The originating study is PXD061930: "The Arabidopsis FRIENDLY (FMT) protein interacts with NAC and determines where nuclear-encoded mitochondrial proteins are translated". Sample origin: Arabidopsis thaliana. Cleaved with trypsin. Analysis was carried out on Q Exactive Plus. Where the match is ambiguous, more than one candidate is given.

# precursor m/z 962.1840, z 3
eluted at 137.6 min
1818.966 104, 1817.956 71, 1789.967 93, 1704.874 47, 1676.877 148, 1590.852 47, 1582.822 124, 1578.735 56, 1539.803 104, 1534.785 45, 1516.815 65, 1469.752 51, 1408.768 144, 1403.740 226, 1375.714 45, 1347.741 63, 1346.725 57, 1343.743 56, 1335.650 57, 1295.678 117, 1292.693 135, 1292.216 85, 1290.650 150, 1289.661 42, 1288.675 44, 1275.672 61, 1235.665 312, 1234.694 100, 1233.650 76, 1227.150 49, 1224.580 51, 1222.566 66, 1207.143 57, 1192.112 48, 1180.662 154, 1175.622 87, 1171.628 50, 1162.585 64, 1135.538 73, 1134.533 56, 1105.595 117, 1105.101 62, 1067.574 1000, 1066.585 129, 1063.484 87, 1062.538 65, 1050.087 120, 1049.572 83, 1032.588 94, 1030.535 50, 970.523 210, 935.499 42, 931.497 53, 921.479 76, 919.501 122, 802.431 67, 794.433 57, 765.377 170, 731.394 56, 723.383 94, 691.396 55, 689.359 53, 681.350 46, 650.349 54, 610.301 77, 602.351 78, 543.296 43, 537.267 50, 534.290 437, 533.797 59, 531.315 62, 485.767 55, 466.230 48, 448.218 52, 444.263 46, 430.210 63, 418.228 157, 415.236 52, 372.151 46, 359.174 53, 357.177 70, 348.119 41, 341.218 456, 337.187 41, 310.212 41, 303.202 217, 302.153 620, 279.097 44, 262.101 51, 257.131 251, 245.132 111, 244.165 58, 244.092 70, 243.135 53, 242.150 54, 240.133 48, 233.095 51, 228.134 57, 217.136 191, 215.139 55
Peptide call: GIMLGADQPVILHMLDIPPAAEALN[Deamidated]GVK
Match probability: 99%
Mods: deamidation on N25
Calculated mass: 2883.5238 Da
Mass error: +2.2 ppm
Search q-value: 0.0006
Observed mass: 2883.530 Da
Order not fixed by the main ion series: G1-M3, D7-Q8, P9-I11, P19-A20, G26-K28
Explained peaks:
ion	m/z
internal IM-CO	217.136
internal PAA	240.133
internal LGA	242.150
internal DQ	244.092
internal IM	245.132
b3	302.153
y3	303.202
internal PVI	310.212
internal PPAA	337.187
internal LGAD	357.177
internal GADQ	372.151
b4	415.236
y4	418.228
internal PPAAE	466.230
y10++	485.767
y5	531.315
y11++	534.290
internal PPAAEA	537.267
b6	543.296
y6	602.351
internal PVILHM	691.396
y7	731.394
y8	802.431
y10	970.523
y11-H2O	1049.572
y20++	1050.087
y11	1067.574
y21-H2O++	1105.101
y21-NH3++	1105.595
y22++	1171.628
y12	1180.662
y23++	1207.143
y24-NH3++	1227.150
y24++	1235.665
y25++	1292.216
y13	1295.678
y14	1408.768
y15	1539.803
y16	1676.877
b16	1704.874
y17	1789.967
b17	1817.956
b17 isotope	1818.966